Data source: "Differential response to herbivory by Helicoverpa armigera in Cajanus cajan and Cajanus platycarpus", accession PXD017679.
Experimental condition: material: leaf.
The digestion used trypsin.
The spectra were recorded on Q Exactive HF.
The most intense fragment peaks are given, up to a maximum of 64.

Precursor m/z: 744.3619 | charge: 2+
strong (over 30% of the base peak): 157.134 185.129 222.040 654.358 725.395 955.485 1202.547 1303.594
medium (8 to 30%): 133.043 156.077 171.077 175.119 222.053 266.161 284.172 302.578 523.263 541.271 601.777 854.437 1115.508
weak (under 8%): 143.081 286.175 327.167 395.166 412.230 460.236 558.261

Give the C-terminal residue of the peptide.
Lysine (K).

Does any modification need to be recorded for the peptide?
Reportable modification: yes; carbamidomethylation on C5.

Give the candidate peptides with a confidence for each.
AITSC(cam)TEAIEQHK - 0.99

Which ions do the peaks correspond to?
ion	m/z
y2 +HK	284.172
y3 +Q	412.230
y4 +E	541.271
y5 +I	654.358
y6 +A	725.395
y7 +E	854.437
y8 +T	955.485
y9 +C(cam)	1115.508
y9 2+	558.261
y10 +S	1202.547
y10 2+	601.777
y11 +T	1303.594
b2 +AI	185.129
b3 +T	286.175
y2-H2O	266.161
y4-H2O	523.263
a2	157.134
internal EQH	395.166
imm C(cam)	133.043

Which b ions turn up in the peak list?
b2 and b3.

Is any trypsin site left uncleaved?
None were missed.

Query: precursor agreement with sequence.
+0.4 ppm, based on a calculated m/z of 744.3616.